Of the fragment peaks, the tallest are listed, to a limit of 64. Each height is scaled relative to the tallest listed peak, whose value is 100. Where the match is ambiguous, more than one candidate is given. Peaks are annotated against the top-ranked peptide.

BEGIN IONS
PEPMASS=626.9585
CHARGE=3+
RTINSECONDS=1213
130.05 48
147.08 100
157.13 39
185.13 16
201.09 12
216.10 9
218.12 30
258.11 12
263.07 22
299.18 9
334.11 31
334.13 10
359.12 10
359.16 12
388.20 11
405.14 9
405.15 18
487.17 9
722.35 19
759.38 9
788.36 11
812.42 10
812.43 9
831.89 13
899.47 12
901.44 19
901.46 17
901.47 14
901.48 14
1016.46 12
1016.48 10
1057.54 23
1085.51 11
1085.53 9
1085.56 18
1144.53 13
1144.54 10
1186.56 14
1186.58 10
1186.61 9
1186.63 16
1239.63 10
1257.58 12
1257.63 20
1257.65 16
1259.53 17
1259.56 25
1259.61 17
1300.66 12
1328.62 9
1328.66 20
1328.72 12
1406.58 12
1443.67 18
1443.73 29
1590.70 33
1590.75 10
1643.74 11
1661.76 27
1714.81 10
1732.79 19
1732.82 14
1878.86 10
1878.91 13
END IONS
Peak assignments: {"147.08": "y(1)", "218.12": "y(2)", "185.13": "b(2)", "299.18": "b(3)", "812.43": "b(7)", "899.47": "b(8)", "1085.53": "b(9)", "1186.58": "b(10)", "1257.63": "b(11)", "1328.66": "b(12)", "1443.67": "b(13)", "722.35": "b(13)++", "1590.70": "b(14)", "1661.76": "b(15)", "1732.79": "b(16)", "130.05": "y(1)-NH3", "201.09": "y(2)-NH3", "1239.63": "b(11)-H2O", "1643.74": "b(15)-H2O", "1714.81": "b(16)-H2O", "157.13": "a(2)", "258.11": "AAD internal", "334.11": "ADM(ox) internal", "359.12": "NED internal", "359.16": "TAAD internal", "405.15": "AADM(ox) internal"}
Peptide candidates: {"ALNEDLRSWTAADM(ox)AAQ": "99%"}
Modifications: oxidation on M14 | Mass error: -2.2 ppm | Matched intensity: 52% | Bonds covered: 12 of 16 | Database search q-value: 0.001 | Neutral mass: 1877.854 Da | Order not fixed by the main ion series: A1-L2, E4-R7

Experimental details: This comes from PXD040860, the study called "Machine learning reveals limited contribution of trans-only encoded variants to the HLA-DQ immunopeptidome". This one is from Homo sapiens. Conditions of this sample: run type: fraction series; strain: IHW09072; material: HLA-homozygous B lymphoblastoid cells; medium: RPMI with 15% fetal bovine serum and sodium pyruvate; extract: HLA-DQ-bound peptides (SPVL3 antibody affinity eluate); fraction: RP-HPLC fraction 22. The peptides were analyzed without enzymatic digestion. Mass spectrometer: TripleTOF 5600.